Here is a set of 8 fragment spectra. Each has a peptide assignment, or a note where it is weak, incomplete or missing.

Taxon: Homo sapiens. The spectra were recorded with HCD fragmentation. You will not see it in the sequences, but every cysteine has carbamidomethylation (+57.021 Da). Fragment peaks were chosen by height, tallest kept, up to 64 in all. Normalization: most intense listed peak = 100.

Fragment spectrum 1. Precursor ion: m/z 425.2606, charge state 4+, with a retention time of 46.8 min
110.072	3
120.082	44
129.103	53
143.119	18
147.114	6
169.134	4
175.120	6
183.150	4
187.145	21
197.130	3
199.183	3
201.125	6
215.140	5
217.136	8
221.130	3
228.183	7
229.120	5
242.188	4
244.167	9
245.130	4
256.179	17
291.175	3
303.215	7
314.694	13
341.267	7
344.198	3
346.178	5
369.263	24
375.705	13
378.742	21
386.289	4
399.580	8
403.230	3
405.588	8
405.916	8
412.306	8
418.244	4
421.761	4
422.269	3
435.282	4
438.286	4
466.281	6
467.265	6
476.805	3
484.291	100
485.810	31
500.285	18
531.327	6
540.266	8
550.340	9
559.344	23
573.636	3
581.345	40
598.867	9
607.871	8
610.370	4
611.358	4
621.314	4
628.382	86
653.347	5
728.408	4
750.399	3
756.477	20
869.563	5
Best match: RVLDPFTIKPLDRK (99%)
Elemental formula: C78H132N22O20; Bonds covered: 12 of 13; Order not shown by the fragments: R1-V2
Peak annotations: {"F immonium": 120.082, "y1-H2O": 129.103, "y1": 147.114, "int(TI-CO)": 187.145, "int(TI-H2O)": 197.130, "int(LD-CO)": 201.125, "int(TI)": 215.140, "int(PF-CO)": 217.136, "a2": 228.183, "int(LD)": 229.120, "int(IK)": 242.188, "int(PF)": 245.130, "b2": 256.179, "b5++": 291.175, "y2": 303.215, "y5++": 314.694, "a3": 341.267, "int(PFT)": 346.178, "b3": 369.263, "y6++": 378.742, "y3": 418.244, "y7++": 435.282, "b4-H2O": 466.281, "b4-NH3": 467.265, "y8-H2O++": 476.805, "b4": 484.291, "y8++": 485.810, "y4": 531.327, "y9-H2O++": 550.340, "y9++": 559.344, "b5": 581.345, "y10-H2O++": 598.867, "y10++": 607.871, "y5-H2O": 610.370, "y5-NH3": 611.358, "y5": 628.382, "b6": 728.408, "y6": 756.477, "y7": 869.563}

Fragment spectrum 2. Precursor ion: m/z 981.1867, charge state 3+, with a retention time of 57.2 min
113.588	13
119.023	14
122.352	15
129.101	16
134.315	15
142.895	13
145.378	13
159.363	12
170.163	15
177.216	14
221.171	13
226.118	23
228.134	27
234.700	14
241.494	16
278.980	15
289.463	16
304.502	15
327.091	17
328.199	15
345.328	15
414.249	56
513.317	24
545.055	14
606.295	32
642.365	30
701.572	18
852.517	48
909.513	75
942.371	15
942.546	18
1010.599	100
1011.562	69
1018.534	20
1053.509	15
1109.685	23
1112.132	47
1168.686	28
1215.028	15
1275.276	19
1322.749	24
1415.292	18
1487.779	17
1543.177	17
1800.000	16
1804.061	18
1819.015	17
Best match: IGGAGSYIYEKPLAEGPQVTGPIEVPAAR selected as M+1 (60%)
Peak annotations: {"b3": 228.134, "y4": 414.249, "y5": 513.317, "b7": 606.295, "y6": 642.365, "y9": 909.513}

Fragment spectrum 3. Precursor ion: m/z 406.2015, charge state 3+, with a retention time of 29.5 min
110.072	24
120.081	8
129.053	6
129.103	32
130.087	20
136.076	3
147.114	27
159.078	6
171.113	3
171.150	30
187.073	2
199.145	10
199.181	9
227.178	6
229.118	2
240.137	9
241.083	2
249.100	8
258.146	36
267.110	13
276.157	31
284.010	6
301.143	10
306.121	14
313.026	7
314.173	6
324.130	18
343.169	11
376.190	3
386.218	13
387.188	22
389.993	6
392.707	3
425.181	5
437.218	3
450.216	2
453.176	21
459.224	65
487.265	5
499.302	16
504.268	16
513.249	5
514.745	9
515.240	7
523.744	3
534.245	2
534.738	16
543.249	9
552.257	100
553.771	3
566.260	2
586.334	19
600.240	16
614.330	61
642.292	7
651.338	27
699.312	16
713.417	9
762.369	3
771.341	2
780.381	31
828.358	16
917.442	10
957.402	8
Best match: LGEHEFVEEK (99%)
Elemental formula: C54H81N13O19; Bonds covered: 8 of 9; Order not shown by the fragments: V7-E8
Peak annotations: {"H immonium": 110.072, "F immonium": 120.081, "y1-H2O": 129.103, "y1-NH3": 130.087, "y1": 147.114, "int(GE-CO)": 159.078, "b2": 171.113, "int(GE)": 187.073, "int(VE)": 229.118, "int(EH-H2O)": 249.100, "y2-H2O": 258.146, "int(EH)": 267.110, "y2": 276.157, "int(GEH-H2O)": 306.121, "int(GEH)": 324.130, "int(EFV)": 376.190, "y3-H2O": 387.188, "b4": 437.218, "y7-H2O++": 450.216, "int(GEHE)": 453.176, "y7++": 459.224, "y4": 504.268, "int(HEFV)": 513.249, "y8-H2O++": 514.745, "y8++": 523.744, "y9-H2O++": 543.249, "y9++": 552.257, "b5": 566.260, "y5": 651.338, "y6-H2O": 762.369, "y6": 780.381, "y7": 917.442}

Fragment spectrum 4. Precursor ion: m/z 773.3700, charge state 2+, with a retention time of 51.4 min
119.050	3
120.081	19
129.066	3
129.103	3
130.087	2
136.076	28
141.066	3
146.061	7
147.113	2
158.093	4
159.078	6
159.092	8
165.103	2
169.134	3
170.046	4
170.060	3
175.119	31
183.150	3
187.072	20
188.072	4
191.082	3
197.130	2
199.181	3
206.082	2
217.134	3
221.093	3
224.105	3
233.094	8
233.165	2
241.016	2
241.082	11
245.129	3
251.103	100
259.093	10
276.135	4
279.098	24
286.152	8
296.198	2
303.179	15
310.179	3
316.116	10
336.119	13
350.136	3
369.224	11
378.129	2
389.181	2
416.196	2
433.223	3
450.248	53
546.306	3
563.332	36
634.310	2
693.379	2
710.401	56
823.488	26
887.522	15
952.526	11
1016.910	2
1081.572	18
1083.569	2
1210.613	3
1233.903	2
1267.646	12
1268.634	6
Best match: DYGEEELFIFQR (99%)
Elemental formula: C71H100N16O23; Bonds covered: 10 of 11; Order not shown by the fragments: D1-Y2
Peak annotations: {"F immonium": 120.081, "Y immonium": 136.076, "y1-NH3": 158.093, "int(GE-CO)": 159.078, "y1": 175.119, "int(GE)": 187.072, "int(YG)": 221.093, "int(EE-H2O)": 241.082, "a2": 251.103, "int(EE)": 259.093, "int(FQ)": 276.135, "b2": 279.098, "y2-NH3": 286.152, "y2": 303.179, "int(GEE)": 316.116, "b3": 336.119, "int(YGE)": 350.136, "y3-NH3": 433.223, "y3": 450.248, "y4-NH3": 546.306, "y4": 563.332, "y5-NH3": 693.379, "y5": 710.401, "y6": 823.488, "y7": 952.526, "y8": 1081.572, "y9": 1210.613, "y10": 1267.646}

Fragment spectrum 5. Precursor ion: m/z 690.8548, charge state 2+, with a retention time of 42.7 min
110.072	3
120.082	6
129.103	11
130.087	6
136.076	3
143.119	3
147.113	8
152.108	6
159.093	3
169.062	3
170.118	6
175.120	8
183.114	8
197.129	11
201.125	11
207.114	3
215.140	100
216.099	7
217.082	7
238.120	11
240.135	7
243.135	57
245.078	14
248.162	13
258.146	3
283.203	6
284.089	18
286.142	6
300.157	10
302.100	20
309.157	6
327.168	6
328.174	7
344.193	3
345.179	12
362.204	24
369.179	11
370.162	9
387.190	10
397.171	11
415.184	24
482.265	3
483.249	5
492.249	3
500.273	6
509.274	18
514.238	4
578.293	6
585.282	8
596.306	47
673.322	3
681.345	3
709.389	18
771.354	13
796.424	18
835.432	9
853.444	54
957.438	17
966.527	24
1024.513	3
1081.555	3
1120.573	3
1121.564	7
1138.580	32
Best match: LEGDLGSLSFNTK (99%)
Elemental formula: C60H97N15O22; Bonds covered: 11 of 12; Order not shown by the fragments: L1-E2
Peak annotations: {"F immonium": 120.082, "y1-H2O": 129.103, "y1-NH3": 130.087, "y1": 147.113, "int(SL-H2O)": 183.114, "int(SL)": 201.125, "a2": 215.140, "int(NT)": 216.099, "int(LGS-H2O)": 240.135, "b2": 243.135, "y2": 248.162, "int(LGS)": 258.146, "int(EGD-H2O)": 284.089, "int(GDL)": 286.142, "b3": 300.157, "int(EGD)": 302.100, "y3-H2O": 344.193, "y3-NH3": 345.179, "y3": 362.204, "a4": 387.190, "b4-H2O": 397.171, "b4": 415.184, "y4-NH3": 492.249, "y4": 509.274, "y5-H2O": 578.293, "y5": 596.306, "y6": 709.389, "y7": 796.424, "y8-H2O": 835.432, "y8": 853.444, "y9": 966.527, "y10": 1081.555, "y11-H2O": 1120.573, "y11": 1138.580}

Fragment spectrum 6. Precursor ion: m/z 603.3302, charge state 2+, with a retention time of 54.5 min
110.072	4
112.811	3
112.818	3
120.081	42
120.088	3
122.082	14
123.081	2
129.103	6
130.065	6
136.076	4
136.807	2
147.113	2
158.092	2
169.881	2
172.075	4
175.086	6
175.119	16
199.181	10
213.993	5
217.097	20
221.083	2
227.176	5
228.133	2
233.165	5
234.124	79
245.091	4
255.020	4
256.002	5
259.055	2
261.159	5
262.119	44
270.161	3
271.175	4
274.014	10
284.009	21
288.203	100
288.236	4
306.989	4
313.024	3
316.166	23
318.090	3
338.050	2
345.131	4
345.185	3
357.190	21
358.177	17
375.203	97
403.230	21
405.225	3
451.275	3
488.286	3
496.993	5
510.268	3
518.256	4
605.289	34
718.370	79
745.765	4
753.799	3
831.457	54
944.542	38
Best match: NFLLISDDLR (99%)
Elemental formula: C54H88N14O17; Bonds covered: 8 of 9; Order not shown by the fragments: N1-F2
Peak annotations: {"F immonium": 120.081, "y1-NH3": 158.092, "y1": 175.119, "int(LL-CO)": 199.181, "int(LL)": 227.176, "int(FL-CO)": 233.165, "a2": 234.124, "b2-NH3": 245.091, "int(FL)": 261.159, "b2": 262.119, "y2-NH3": 271.175, "y2": 288.203, "int(SDD)": 318.090, "b3-H2O": 357.190, "b3-NH3": 358.177, "b3": 375.203, "y3": 403.230, "b4": 488.286, "y4": 518.256, "y5": 605.289, "y6": 718.370, "y7": 831.457, "y8": 944.542}

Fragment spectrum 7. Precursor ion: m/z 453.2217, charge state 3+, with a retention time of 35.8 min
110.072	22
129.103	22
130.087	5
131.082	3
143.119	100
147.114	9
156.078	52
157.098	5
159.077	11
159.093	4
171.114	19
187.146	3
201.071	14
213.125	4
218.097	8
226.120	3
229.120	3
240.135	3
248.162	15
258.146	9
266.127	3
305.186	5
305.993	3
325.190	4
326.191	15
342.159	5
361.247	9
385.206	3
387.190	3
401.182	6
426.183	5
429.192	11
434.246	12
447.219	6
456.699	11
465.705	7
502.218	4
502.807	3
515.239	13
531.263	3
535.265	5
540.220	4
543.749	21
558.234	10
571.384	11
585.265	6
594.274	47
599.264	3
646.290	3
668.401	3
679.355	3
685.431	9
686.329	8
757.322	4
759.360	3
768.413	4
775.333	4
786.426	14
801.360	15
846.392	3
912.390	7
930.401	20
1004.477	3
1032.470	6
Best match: GITGVEDKESWH (99%)
Elemental formula: C59H88N16O21; Bonds covered: 10 of 11; Order not shown by the fragments: G1-I2
Peak annotations: {"H immonium": 110.072, "int(GV-CO)": 129.103, "int(TG-CO)": 131.082, "a2": 143.119, "y1": 156.078, "int(GV)": 157.098, "int(TG)": 159.077, "W immonium": 159.093, "b2": 171.114, "int(VE)": 229.120, "int(KE-H2O)": 240.135, "int(KE)": 258.146, "y2": 342.159, "int(TGVE)": 387.190, "y6++": 401.182, "y3": 429.192, "prec-H2O+++": 447.219, "y7-H2O++": 456.699, "y7++": 465.705, "int(EDKE)": 502.218, "y8++": 515.239, "int(KESW)": 531.263, "y4-H2O": 540.220, "y9++": 543.749, "y4": 558.234, "y10-H2O++": 585.265, "y10++": 594.274, "y5": 686.329, "y6": 801.360, "y7-H2O": 912.390, "y7": 930.401}

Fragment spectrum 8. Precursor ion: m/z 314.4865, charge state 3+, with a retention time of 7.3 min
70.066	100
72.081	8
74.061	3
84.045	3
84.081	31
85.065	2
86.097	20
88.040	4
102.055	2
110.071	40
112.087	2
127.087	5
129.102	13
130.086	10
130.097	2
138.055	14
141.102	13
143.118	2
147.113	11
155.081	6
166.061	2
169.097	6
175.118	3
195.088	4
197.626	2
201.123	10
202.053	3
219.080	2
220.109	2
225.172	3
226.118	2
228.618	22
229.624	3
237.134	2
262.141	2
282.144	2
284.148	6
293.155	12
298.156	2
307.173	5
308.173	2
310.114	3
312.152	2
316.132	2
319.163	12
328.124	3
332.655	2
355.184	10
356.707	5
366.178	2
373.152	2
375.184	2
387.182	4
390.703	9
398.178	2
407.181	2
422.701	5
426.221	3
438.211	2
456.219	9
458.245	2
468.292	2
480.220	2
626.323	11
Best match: PAM(ox)GIHGDK (90%)
Elemental formula: C39H64N12O13S; Bonds covered: 8 of 8; Order not shown by the fragments: none
Peak annotations: {"P immonium": 70.066, "y1++": 74.061, "K-NH3 immonium": 84.081, "L/I immonium": 86.097, "D immonium": 88.040, "H immonium": 110.071, "y1-H2O": 129.102, "y1-NH3": 130.086, "a2": 141.102, "y1": 147.113, "b2": 169.097, "int(HG)": 195.088, "int(AM(ox))": 219.080, "y4++": 228.618, "y2": 262.141, "prec-CH4SO+++": 293.155, "int(GIH)": 308.173, "int(HGD)": 310.114, "b6++": 312.152, "b3": 316.132, "y3": 319.163, "y7-CH4SO++": 355.184, "b4": 373.152, "y7++": 387.182, "y8-CH4SO++": 390.703, "b8++": 398.178, "y8++": 422.701, "y4-H2O": 438.211, "y4": 456.219, "y6": 626.323}